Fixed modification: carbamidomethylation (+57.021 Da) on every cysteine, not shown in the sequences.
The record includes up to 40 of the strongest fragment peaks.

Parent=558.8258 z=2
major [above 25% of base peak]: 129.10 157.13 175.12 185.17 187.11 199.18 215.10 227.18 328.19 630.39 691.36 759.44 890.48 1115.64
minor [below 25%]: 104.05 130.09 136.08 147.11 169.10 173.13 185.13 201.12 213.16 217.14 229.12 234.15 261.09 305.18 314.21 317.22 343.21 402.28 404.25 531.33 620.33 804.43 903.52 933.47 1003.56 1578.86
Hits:
#1 ILMEVEKVR	99%
Molecular formula: C49H89N13O14S; Precursor mass error: -0.2 ppm; Explained intensity: 33%; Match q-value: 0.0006; Taxon: Mus musculus; Order taken from the database: K7-V8
Fragment assignments: 175.12 -> y1 +R, 402.28 -> y3 +KV, 531.33 -> y4 +E, 630.39 -> y5 +V, 759.44 -> y6 +E, 890.48 -> y7 +M, 1003.56 -> y8 +L, 227.18 -> b2 +IL, 199.18 -> a2, 104.05 -> imm(M)

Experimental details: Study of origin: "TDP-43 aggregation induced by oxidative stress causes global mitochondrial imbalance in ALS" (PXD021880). Source species: Mus musculus. Enzyme: trypsin. Mass spectrometer used: Q Exactive HF. Fragment m/z values are singly charged equivalents where a charge could be assigned, and as recorded otherwise.